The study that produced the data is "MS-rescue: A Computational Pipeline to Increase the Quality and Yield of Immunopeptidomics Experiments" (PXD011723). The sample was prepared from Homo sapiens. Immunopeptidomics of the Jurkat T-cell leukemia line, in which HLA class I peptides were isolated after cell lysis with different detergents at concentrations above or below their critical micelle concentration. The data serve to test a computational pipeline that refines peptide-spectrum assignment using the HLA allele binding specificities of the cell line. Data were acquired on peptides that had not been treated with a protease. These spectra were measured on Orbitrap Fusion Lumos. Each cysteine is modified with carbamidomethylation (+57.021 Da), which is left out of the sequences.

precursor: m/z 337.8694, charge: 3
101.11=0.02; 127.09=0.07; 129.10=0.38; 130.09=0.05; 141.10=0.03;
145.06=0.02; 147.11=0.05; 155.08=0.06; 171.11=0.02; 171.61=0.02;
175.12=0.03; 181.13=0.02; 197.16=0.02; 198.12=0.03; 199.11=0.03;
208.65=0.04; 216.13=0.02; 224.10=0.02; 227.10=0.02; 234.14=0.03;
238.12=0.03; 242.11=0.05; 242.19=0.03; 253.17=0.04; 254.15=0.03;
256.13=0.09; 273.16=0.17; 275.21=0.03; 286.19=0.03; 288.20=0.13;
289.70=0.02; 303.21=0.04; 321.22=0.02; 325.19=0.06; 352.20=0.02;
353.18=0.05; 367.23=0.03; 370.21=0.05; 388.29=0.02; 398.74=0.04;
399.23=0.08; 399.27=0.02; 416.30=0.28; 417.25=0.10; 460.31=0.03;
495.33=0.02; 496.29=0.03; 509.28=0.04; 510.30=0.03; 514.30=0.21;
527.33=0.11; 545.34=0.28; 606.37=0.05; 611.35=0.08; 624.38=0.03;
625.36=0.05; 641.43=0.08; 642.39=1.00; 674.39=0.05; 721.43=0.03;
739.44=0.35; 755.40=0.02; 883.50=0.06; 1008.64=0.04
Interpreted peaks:
147.11 → y1 +K
303.21 → y2 +R
416.30 → y3 +L
208.65 → y3^2
545.34 → y4 +E
642.39 → y5 +P
739.44 → y6 +P
398.74 → y7^2 +G
883.50 → y8 +S
216.13 → b2 +KS
273.16 → b3 +G
370.21 → b4 +P
129.10 → y1-H2O
130.09 → y1-NH3
286.19 → y2-NH3
399.27 → y3-NH3
527.33 → y4-H2O
624.38 → y5-H2O
625.36 → y5-NH3
721.43 → y6-H2O
198.12 → b2-H2O
199.11 → b2-NH3
256.13 → b3-NH3
352.20 → b4-H2O
353.18 → b4-NH3
101.11 → a1
127.09 → internal GP-CO
145.06 → internal SG
155.08 → internal GP
224.10 → internal SGP-H2O
227.10 → internal PE
242.11 → internal SGP
399.23 → internal ELR
496.29 → internal PELR
Possible peptides:
  KSGPPELRK [almost certain]
PTMs: none
Formula: C44H78N14O13
Precursor error: -0.9 ppm
Explained intensity: 74%
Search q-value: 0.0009
Protein match: Chromosome alignment-maintaining phosphoprotein 1 (CHAMP1, Q96JM3)